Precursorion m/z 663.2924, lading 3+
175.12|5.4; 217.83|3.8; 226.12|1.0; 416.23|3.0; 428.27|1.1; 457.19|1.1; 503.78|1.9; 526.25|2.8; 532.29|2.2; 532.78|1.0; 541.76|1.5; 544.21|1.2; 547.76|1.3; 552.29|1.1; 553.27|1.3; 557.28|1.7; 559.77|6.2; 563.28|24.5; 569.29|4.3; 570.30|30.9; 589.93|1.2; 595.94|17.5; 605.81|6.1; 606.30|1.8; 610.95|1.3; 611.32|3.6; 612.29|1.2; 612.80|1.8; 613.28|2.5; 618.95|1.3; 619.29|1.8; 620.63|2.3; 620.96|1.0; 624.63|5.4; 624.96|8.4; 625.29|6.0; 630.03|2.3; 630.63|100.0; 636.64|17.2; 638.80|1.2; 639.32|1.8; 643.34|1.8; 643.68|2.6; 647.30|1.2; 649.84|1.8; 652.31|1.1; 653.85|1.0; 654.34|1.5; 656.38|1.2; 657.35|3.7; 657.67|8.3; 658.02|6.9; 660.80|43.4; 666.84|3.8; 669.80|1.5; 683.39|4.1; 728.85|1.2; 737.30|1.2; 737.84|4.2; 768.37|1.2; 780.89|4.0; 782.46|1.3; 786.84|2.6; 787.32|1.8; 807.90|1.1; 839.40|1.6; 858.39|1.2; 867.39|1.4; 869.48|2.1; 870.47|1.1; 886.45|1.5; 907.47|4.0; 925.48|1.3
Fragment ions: 175.12 -> y1+ | 416.23 -> y4+ | 526.25 -> b10++ | 552.29 -> y6-H2O+ | 553.27 -> y6-NH3+ | 570.30 -> y6+ | 595.94 -> y17+++ | 630.63 -> prec-H3PO4+++ | 639.32 -> y7-H3PO4+ | 660.80 -> b13-H3PO4++ | 737.30 -> y7+ | 737.84 -> b15-H3PO4++ | 768.37 -> y8-H3PO4+ | 786.84 -> b15++ | 839.40 -> y9-H3PO4+ | 858.39 -> b18-H3PO4++
Rank 1: SDGRTSSGFRAES(ph)PGPGSR
Posterior probability: 90%
Matched intensity: 55%
Cleavages seen: 6 of 18
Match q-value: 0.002
Protein: E3 ubiquitin-protein ligase MYCBP2 (Mycbp2, Q7TPH6)
Organism: Mus musculus
Precursor neutral mass: 1986.855 Da
Stretches of unproven order: S1-D2, G3-R10, A11-E12, P14-G15, P16-S18

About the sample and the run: The sample was taken from Mus musculus. Recorded for this sample: strain: NRAS-mutated mouse melanoma cells; material: cultured melanoma cells; medium: HAM F-12 with 10% fetal bovine serum; extract: anti-ARAF immunoprecipitation, on-bead tryptic digest. Proteins were proteolysed with trypsin. Spectra from Q Exactive HF-X, fragmentation method HCD.